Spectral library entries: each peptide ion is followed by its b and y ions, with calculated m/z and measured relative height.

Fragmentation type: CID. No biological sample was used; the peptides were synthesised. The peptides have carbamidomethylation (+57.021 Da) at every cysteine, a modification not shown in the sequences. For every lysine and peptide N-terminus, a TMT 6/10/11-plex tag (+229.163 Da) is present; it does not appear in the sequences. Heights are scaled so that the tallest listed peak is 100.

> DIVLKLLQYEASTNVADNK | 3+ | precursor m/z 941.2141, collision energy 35
> 345.197/13.0 <b(1)>
> 376.276/12.0 <y(1)>
> 458.281/8.0 <b(2)>
> 490.319/69.0 <y(2)>
> 514.349/32.0 <b(5)^2+>
> 539.291/2.0 <y(8)^2+>
> 557.350/24.0 <b(3)>
> 570.891/43.0 <b(6)^2+>
> 574.809/1.0 <y(9)^2+>
> 605.346/24.0 <y(3)>
> 627.433/64.0 <b(7)^2+>
> 670.434/8.0 <b(4)>
> 676.383/75.0 <y(4)>
> 691.463/74.0 <b(8)^2+>
> 720.862/2.0 <y(11)^2+>
> 772.994/54.0 <b(9)^2+>
> 775.451/28.0 <y(5)>
> 784.891/1.0 <y(12)^2+>
> 837.516/78.0 <b(10)^2+>
> 841.433/1.0 <y(13)^2+>
> 873.034/89.0 <b(11)^2+>
> 889.494/39.0 <y(6)>
> 897.975/5.0 <y(14)^2+>
> 916.550/50.0 <b(12)^2+>
> 967.074/6.0 <b(13)^2+>
> 990.542/28.0 <y(7)>
> 1024.096/39.0 <b(14)^2+>
> 1027.692/5.0 <b(5)>
> 1073.630/100.0 <b(15)^2+>
> 1076.604/7.0 <y(15)^2+>
> 1077.574/44.0 <y(8)>
> 1109.148/36.0 <b(16)^2+>
> 1133.146/10.0 <y(16)^2+>
> 1140.776/7.0 <b(6)>
> 1148.611/34.0 <y(9)>
> 1166.662/74.0 <b(17)^2+>
> 1182.681/13.0 <y(17)^2+>
> 1223.683/21.0 <b(18)^2+>
> 1239.223/10.0 <y(18)^2+>
> 1253.860/13.0 <b(7)>
> 1277.653/19.0 <y(10)>
> 1381.918/11.0 <b(8)>
> 1440.717/20.0 <y(11)>
> 1544.982/4.0 <b(9)>
> 1568.775/9.0 <y(12)>
> 1674.024/5.0 <b(10)>
> 1681.859/3.0 <y(13)>
> 1745.061/3.0 <b(11)>
> 1794.943/3.0 <y(14)>

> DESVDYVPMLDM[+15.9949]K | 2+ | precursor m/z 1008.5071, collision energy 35
> 345.197/5.0 <b(1)>
> 474.240/10.0 <b(2)>
> 523.311/25.0 <y(2)>
> 561.272/15.0 <b(3)>
> 638.338/5.0 <y(3)>
> 660.340/15.0 <b(4)>
> 775.367/100.0 <b(5)>
> 938.430/55.0 <b(6)>
> 979.515/80.0 <y(6)>
> 1037.499/95.0 <b(7)>
> 1078.584/15.0 <y(7)>
> 1241.647/40.0 <y(8)>
> 1356.674/15.0 <y(9)>
> 1378.676/5.0 <b(10)>
> 1493.703/35.0 <b(11)>
> 1542.775/10.0 <y(11)>

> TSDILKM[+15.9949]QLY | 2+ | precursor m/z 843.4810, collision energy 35
> 331.218/3.0 <b(1)>
> 418.250/3.0 <b(2)>
> 533.277/77.0 <b(3)>
> 558.855/25.0 <b(6)^2+>
> 570.259/1.0 <y(4)>
> 577.346/1.0 <y(7)^2+>
> 632.373/10.0 <b(7)^2+>
> 646.361/12.0 <b(4)>
> 678.376/1.0 <y(9)^2+>
> 696.402/49.0 <b(8)^2+>
> 752.944/100.0 <b(9)^2+>
> 759.445/18.0 <b(5)>
> 927.517/11.0 <y(5)>
> 1040.601/8.0 <y(6)>
> 1116.703/10.0 <b(6)>
> 1153.685/42.0 <y(7)>
> 1263.738/2.0 <b(7)>
> 1268.712/4.0 <y(8)>
> 1355.744/8.0 <y(9)>

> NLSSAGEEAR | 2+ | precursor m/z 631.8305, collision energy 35
> 246.156/50.0 <y(2)>
> 281.135/2.0 <y(5)^2+>
> 344.213/52.0 <b(1)>
> 360.170/1.0 <y(7)^2+>
> 375.199/54.0 <y(3)>
> 403.686/1.0 <y(8)^2+>
> 457.297/40.0 <b(2)>
> 460.228/4.0 <y(9)^2+>
> 504.241/9.0 <y(4)>
> 544.329/45.0 <b(3)>
> 561.263/21.0 <y(5)>
> 702.398/45.0 <b(5)>
> 719.332/24.0 <y(7)>
> 759.420/34.0 <b(6)>
> 806.364/66.0 <y(8)>
> 888.462/99.0 <b(7)>
> 919.448/43.0 <y(9)>
> 1017.505/100.0 <b(8)>
> 1088.542/53.0 <b(9)>

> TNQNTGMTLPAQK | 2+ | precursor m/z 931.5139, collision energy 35
> 331.218/4.0 <b(1)>
> 376.276/21.0 <y(1)>
> 445.261/5.0 <b(2)>
> 504.334/9.0 <y(2)>
> 573.319/6.0 <b(3)>
> 575.371/4.0 <y(3)>
> 588.336/3.0 <y(9)^2+>
> 645.358/2.0 <y(10)^2+>
> 672.424/100.0 <y(4)>
> 687.362/13.0 <b(4)>
> 709.387/1.0 <y(11)^2+>
> 766.409/2.0 <y(12)^2+>
> 785.508/23.0 <y(5)>
> 788.410/12.0 <b(5)>
> 845.431/11.0 <b(6)>
> 886.556/21.0 <y(6)>
> 976.472/13.0 <b(7)>
> 1017.596/5.0 <y(7)>
> 1074.618/16.0 <y(8)>
> 1077.520/23.0 <b(8)>
> 1175.666/12.0 <y(9)>
> 1190.604/51.0 <b(9)>
> 1287.656/2.0 <b(10)>
> 1289.708/8.0 <y(10)>
> 1358.694/8.0 <b(11)>
> 1417.767/5.0 <y(11)>
> 1486.752/15.0 <b(12)>
> 1531.810/6.0 <y(12)>

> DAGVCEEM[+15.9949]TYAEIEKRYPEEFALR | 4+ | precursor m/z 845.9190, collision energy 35
> 345.197/10.0 <b(1)>
> 473.256/20.0 <b(3)>
> 506.309/20.0 <y(4)>
> 513.294/80.0 <y(10)^3+>
> 572.324/40.0 <b(4)>
> 594.003/30.0 <y(12)^3+>
> 635.351/10.0 <y(5)>
> 715.051/30.0 <y(15)^3+>
> 732.355/30.0 <b(5)>
> 748.734/10.0 <y(16)^3+>
> 769.438/20.0 <y(10)^2+>
> 786.389/10.0 <b(16)^3+>
> 797.745/20.0 <y(17)^3+>
> 861.446/50.0 <y(7)>
> 890.501/20.0 <y(12)^2+>
> 916.108/40.0 <b(19)^3+>
> 955.023/30.0 <y(13)^2+>
> 959.123/40.0 <b(20)^3+>
> 990.440/100.0 <b(7)>
> 1012.826/20.0 <y(23)^3+>
> 1024.510/20.0 <y(8)>
> 1031.824/30.0 <b(22)^3+>
> 1069.519/40.0 <b(23)^3+>
> 1072.073/60.0 <y(15)^2+>
> 1122.597/50.0 <y(16)^2+>
> 1196.114/10.0 <y(17)^2+>

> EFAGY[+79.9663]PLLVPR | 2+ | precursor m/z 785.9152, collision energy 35
> 272.172/52.0 <y(2)>
> 359.213/30.0 <b(1)>
> 371.240/62.0 <y(3)>
> 484.324/11.0 <y(4)>
> 497.760/2.0 <y(8)^2+>
> 506.281/29.0 <b(2)>
> 533.278/1.0 <y(9)^2+>
> 577.318/30.0 <b(3)>
> 597.408/4.0 <y(5)>
> 634.340/12.0 <b(4)>
> 694.461/34.0 <y(6)>
> 877.369/50.0 <b(5)>
> 937.491/7.0 <y(7)>
> 974.422/3.0 <b(6)>
> 994.512/32.0 <y(8)>
> 1065.549/27.0 <y(9)>
> 1087.506/23.0 <b(7)>
> 1200.590/89.0 <b(8)>
> 1212.618/36.0 <y(10)>
> 1299.659/100.0 <b(9)>
> 1396.712/5.0 <b(10)>

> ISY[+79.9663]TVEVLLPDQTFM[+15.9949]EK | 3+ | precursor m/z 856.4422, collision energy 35
> 326.681/1.1 <y(3)^2+>
> 343.254/8.8 <b(1)>
> 376.276/25.3 <y(1)>
> 400.215/1.1 <y(4)^2+>
> 430.286/2.2 <b(2)>
> 450.739/2.2 <y(5)^2+>
> 505.318/11.0 <y(2)>
> 514.768/4.4 <y(6)^2+>
> 572.281/5.5 <y(7)^2+>
> 620.808/92.3 <y(8)^2+>
> 652.354/13.2 <y(3)>
> 673.316/6.6 <b(3)>
> 677.350/69.2 <y(9)^2+>
> 733.892/13.2 <y(10)^2+>
> 774.364/13.2 <b(4)>
> 783.426/12.1 <y(11)^2+>
> 799.422/28.6 <y(4)>
> 847.947/25.3 <y(12)^2+>
> 873.432/12.1 <b(5)>
> 897.481/4.4 <y(13)^2+>
> 900.470/14.3 <y(5)>
> 948.005/3.3 <y(14)^2+>
> 1002.475/37.4 <b(6)>
> 1028.528/5.5 <y(6)>
> 1069.520/1.1 <y(15)^2+>
> 1101.543/29.7 <b(7)>
> 1113.036/4.4 <y(16)^2+>
> 1143.555/5.5 <y(7)>
> 1214.627/29.7 <b(8)>
> 1240.608/100.0 <y(8)>
> 1327.711/68.1 <b(9)>
> 1353.692/8.8 <y(9)>
> 1539.791/3.3 <b(11)>

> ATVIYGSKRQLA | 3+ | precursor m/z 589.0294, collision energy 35
> 301.207/20.7 <b(1)>
> 402.255/24.1 <b(2)>
> 422.782/3.4 <y(5)^2+>
> 466.298/10.3 <y(6)^2+>
> 487.299/10.3 <y(4)>
> 494.809/13.8 <y(7)^2+>
> 501.323/75.8 <b(3)>
> 576.340/24.1 <y(8)^2+>
> 614.407/93.1 <b(4)>
> 632.882/31.0 <y(9)^2+>
> 639.895/44.8 <b(8)^2+>
> 682.417/31.0 <y(10)^2+>
> 717.945/20.7 <b(9)^2+>
> 732.940/100.0 <y(11)^2+>
> 777.471/20.7 <b(5)>
> 781.975/6.9 <b(10)^2+>
> 834.492/10.3 <b(6)>
> 988.610/13.8 <y(7)>
> 1151.673/6.9 <y(8)>
> 1264.757/3.4 <y(9)>

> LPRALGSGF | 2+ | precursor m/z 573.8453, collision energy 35
> 166.086/3.0 <y(1)>
> 223.108/9.0 <y(2)>
> 310.140/3.0 <y(3)>
> 334.226/5.0 <b(4)^2+>
> 343.254/39.0 <b(1)>
> 354.195/4.0 <y(7)^2+>
> 367.161/3.0 <y(4)>
> 390.768/7.0 <b(5)^2+>
> 402.722/1.0 <y(8)^2+>
> 419.279/4.0 <b(6)^2+>
> 440.307/7.0 <b(2)>
> 462.795/11.0 <b(7)^2+>
> 480.245/2.0 <y(5)>
> 491.306/23.0 <b(8)^2+>
> 551.282/11.0 <y(6)>
> 596.408/4.0 <b(3)>
> 667.445/1.0 <b(4)>
> 707.383/2.0 <y(7)>
> 780.529/3.0 <b(5)>
> 804.436/100.0 <y(8)>
> 837.551/2.0 <b(6)>
> 924.583/2.0 <b(7)>
> 981.604/3.0 <b(8)>

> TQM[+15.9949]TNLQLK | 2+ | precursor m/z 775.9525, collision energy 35
> 376.276/100.0 <y(1)>
> 489.360/100.0 <y(2)>
> 730.502/50.0 <y(4)>
> 1175.629/100.0 <b(8)>

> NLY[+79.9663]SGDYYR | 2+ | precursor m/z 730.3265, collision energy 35
> 338.182/7.0 <y(2)>
> 344.213/13.0 <b(1)>
> 457.297/8.0 <b(2)>
> 501.246/99.0 <y(3)>
> 502.181/23.0 <y(7)^2+>
> 616.273/5.0 <y(4)>
> 673.294/6.0 <y(5)>
> 700.327/10.0 <b(3)>
> 760.326/6.0 <y(6)>
> 787.359/3.0 <b(4)>
> 844.380/5.0 <b(5)>
> 959.407/100.0 <b(6)>
> 1003.356/8.0 <y(7)>
> 1116.440/11.0 <y(8)>
> 1122.471/18.0 <b(7)>
> 1285.534/13.0 <b(8)>

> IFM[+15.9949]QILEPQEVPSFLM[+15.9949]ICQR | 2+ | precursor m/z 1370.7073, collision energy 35
> 765.417/11.1 <b(4)>
> 836.412/5.6 <y(6)>
> 878.501/16.7 <b(5)>
> 991.585/27.8 <b(6)>
> 1120.627/100.0 <b(7)>
> 1167.565/50.0 <y(9)>
> 1266.633/22.2 <y(10)>
> 1345.739/5.6 <b(9)>
> 1474.781/11.1 <b(10)>
> 1573.850/33.3 <b(11)>
> 1620.787/77.8 <y(13)>
> 1749.830/22.2 <y(14)>
> 1862.914/11.1 <y(15)>